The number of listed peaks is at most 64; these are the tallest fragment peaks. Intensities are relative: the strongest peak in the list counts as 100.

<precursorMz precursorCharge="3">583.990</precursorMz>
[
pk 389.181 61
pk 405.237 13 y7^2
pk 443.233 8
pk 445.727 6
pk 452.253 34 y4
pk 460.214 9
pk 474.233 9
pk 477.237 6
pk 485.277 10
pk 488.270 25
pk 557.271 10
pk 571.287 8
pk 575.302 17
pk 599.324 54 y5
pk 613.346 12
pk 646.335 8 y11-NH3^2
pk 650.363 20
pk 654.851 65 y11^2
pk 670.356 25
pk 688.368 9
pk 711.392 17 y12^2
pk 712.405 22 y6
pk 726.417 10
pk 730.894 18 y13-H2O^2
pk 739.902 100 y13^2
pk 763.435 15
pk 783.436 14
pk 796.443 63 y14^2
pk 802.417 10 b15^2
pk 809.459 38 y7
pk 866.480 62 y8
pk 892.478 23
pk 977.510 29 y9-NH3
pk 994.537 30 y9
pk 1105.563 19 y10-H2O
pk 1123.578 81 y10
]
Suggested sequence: SALGLK[+57.0215]EQGPLFGFTK
Confidence: probable
Modified residues: carbamidomethylation on K6 | Formula: C81H128N20O23 | Monoisotopic mass: 1748.9461 Da | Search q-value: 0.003 | Observed mass: 1748.948 Da

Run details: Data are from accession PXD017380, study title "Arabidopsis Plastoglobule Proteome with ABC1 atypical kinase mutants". The sample was prepared from Arabidopsis thaliana. Sample conditions: strain: Col-0; time: 2.5 weeks growth; medium: soil, 16 hour photoperiod. Proteins were subjected to digestion with trypsin. Tandem mass spectra were obtained on Q Exactive.